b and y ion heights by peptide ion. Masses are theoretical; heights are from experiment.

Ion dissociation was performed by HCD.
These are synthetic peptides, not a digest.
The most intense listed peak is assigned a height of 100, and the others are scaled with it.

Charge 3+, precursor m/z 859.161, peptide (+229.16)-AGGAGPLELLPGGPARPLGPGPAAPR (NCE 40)
172.108 2 "y3^2+" | 175.119 19 "y1" | 256.153 3 "y5^2+" | 272.172 20 "y2" | 301.207 22 "b1" | 343.209 5 "y3" |
358.229 13 "b2" | 414.246 2 "y4" | 415.250 20 "b3" | 486.287 29 "b4" | 511.299 7 "y5" | 543.309 100 "b5" |
544.820 2 "y11^2+" | 568.320 5 "y6" | 580.338 48 "y12^2+" | 628.865 4 "y13^2+" | 640.362 5 "b6" | 657.375 3 "y14^2+" |
665.373 12 "y7" | 722.394 18 "y8" | 734.413 24 "y16^2+" | 753.446 35 "b7" | 790.955 5 "y17^2+" | 822.475 6 "b16^2+" |
835.478 4 "y9" | 847.497 22 "y18^2+" | 882.488 93 "b8" | 912.018 3 "y19^2+" | 932.531 65 "y10" | 956.054 2 "b19^2+" |
968.560 4 "y20^2+" | 995.572 39 "b9" | 1004.581 3 "b20^2+" | 1017.086 9 "y21^2+" | 1033.091 2 "b21^2+" | 1045.597 12 "y22^2+" |
1081.116 3 "y23^2+" | 1081.618 7 "b22^2+" | 1108.656 20 "b10" | 1109.626 14 "y24^2+" | 1117.136 3 "b23^2+" | 1138.137 16 "y25^2+" |
1152.655 4 "b24^2+" | 1159.669 7 "y12" | 1201.181 8 "b25^2+" | 1256.722 2 "y13" | 1313.744 2 "y14" | 1370.765 3 "y15" |
1467.818 11 "y16"

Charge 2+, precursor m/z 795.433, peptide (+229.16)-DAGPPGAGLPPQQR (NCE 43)
175.119 34 "y1" | 303.178 8 "y2" | 345.197 100 "b1" | 416.234 43 "b2" | 431.236 2 "y3" | 473.256 58 "b3" |
528.289 11 "y4" | 559.309 2 "y11^2+" | 570.308 17 "b4" | 625.342 49 "y5" | 667.361 2 "b5" | 724.383 13 "b6" |
738.426 3 "y6" | 795.420 21 "b7" | 852.441 31 "b8" | 866.484 3 "y8" | 923.506 6 "y9" | 965.525 7 "b9" |
1020.559 12 "y10" | 1117.611 6 "y11" | 1174.633 5 "y12" | 1245.670 12 "y13"

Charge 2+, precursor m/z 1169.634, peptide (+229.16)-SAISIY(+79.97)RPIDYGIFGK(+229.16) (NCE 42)
317.202 59 "b1" | 376.276 68 "y1" | 388.239 100 "b2" | 433.297 63 "y2" | 501.323 62 "b3" | 580.366 54 "y3" |
588.355 60 "b4" | 701.440 29 "b5" | 713.371 6 "b10^2+" | 750.471 21 "y5" | 913.534 46 "y6" | 944.469 10 "b6" |
1011.537 6 "y15^2+" | 1028.561 11 "y7" | 1100.570 14 "b7" | 1238.698 18 "y9" | 1425.734 25 "b10"

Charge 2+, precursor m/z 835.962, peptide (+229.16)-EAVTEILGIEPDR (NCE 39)
175.119 100 "y1" | 290.146 2 "y2" | 359.213 64 "b1" | 387.199 92 "y3" | 430.250 61 "b2" | 516.241 7 "y4" |
529.318 36 "b3" | 629.325 3 "y5" | 630.366 14 "b4" | 686.347 13 "y6" | 759.409 50 "b5" | 799.431 9 "y7" |
872.493 28 "b6" | 912.515 12 "y8" | 985.577 11 "b7" | 1041.557 6 "y9" | 1042.598 20 "b8" | 1142.605 13 "y10" |
1155.682 4 "b9" | 1241.674 7 "y11" | 1284.725 4 "b10" | 1312.711 9 "y12" | 1496.805 1 "b12"

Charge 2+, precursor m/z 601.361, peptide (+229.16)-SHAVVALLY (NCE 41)
182.081 5 "y1" | 295.165 5 "y2" | 312.687 100 "b4^2+" | 317.202 4 "b1" | 362.221 51 "b5^2+" | 397.740 12 "b6^2+" |
454.261 29 "b2" | 525.298 75 "b3" | 624.367 55 "b4" | 723.435 28 "b5" | 794.472 32 "b6" | 907.556 4 "b7"

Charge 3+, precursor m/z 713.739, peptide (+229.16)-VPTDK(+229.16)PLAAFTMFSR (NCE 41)
175.119 37 "y1" | 262.151 6 "y2" | 329.239 100 "b1" | 409.219 4 "y3" | 426.291 1 "b2" | 500.316 14 "b5^2+" |
527.339 2 "b3" | 540.260 4 "y4" | 548.842 2 "b6^2+" | 605.384 7 "b7^2+" | 640.903 10 "b8^2+" | 642.366 21 "b4" |
676.421 12 "b9^2+" | 749.426 27 "y11^2+" | 788.376 4 "y6" | 800.479 4 "b11^2+" | 806.940 2 "y12^2+" | 857.463 2 "y13^2+" |
859.413 7 "y7" | 905.990 22 "y14^2+" | 930.450 8 "y8" | 1043.534 3 "y9" | 1140.587 19 "y10"

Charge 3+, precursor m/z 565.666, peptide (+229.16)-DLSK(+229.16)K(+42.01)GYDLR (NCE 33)
175.119 5 "y1" | 288.203 67 "y2" | 345.197 3 "b1" | 451.789 2 "b4^2+" | 536.842 3 "b5^2+" | 646.884 2 "b7^2+" |
675.901 3 "y9^2+" | 704.398 100 "b8^2+" | 760.940 3 "b9^2+"

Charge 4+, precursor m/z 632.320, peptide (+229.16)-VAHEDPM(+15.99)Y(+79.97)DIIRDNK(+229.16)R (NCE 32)
175.119 3 "y1" | 269.171 17 "b3^2+" | 323.714 16 "y3^2+" | 329.239 4 "b1" | 333.692 15 "b4^2+" | 381.227 3 "y4^2+" |
381.910 4 "y7^3+" | 391.206 100 "b5^2+" | 400.276 11 "b2" | 439.732 2 "b6^2+" | 459.278 2 "y5^2+" | 513.250 3 "b7^2+" |
515.820 1 "y6^2+" | 537.335 11 "b3" | 572.362 7 "y7^2+" | 582.625 70 "y11^3+" | 620.967 7 "y12^3+" | 629.875 2 "y8^2+" |
646.420 1 "y3" | 663.982 1 "y13^3+" | 666.377 5 "b4" | 692.278 2 "b9^2+" | 751.390 3 "y9^2+" | 781.404 25 "b5" |
873.434 12 "y11^2+" | 930.947 2 "y12^2+" | 940.926 1 "b13^2+"

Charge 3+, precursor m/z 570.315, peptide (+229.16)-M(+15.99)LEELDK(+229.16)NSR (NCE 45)
175.119 52 "y1" | 262.151 12 "y2" | 367.230 100 "y4^2+" | 376.194 10 "y3" | 377.206 13 "b1" | 424.743 5 "y5^2+" |
481.285 19 "y6^2+" | 490.290 7 "b2" | 545.806 15 "y7^2+" | 610.328 15 "y8^2+" | 619.332 7 "b3" | 666.870 21 "y9^2+" |
667.375 11 "b7^2+" | 733.452 10 "y4" | 748.375 5 "b4" | 848.479 8 "y5" | 861.459 2 "b5" | 961.563 6 "y6" |
1090.605 7 "y7" | 1219.648 8 "y8"

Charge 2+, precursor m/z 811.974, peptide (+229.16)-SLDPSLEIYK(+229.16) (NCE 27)
317.202 6 "b1" | 376.276 8 "y1" | 430.286 7 "b2" | 539.339 9 "y2" | 545.313 100 "b3" | 652.423 8 "y3" |
729.398 2 "b5" | 781.466 4 "y4" | 842.482 3 "b6" | 894.550 2 "y5" | 971.525 6 "b7" | 1078.635 58 "y7" |
1084.609 4 "b8" | 1193.661 4 "y8" | 1247.672 2 "b9" | 1306.746 2 "y9"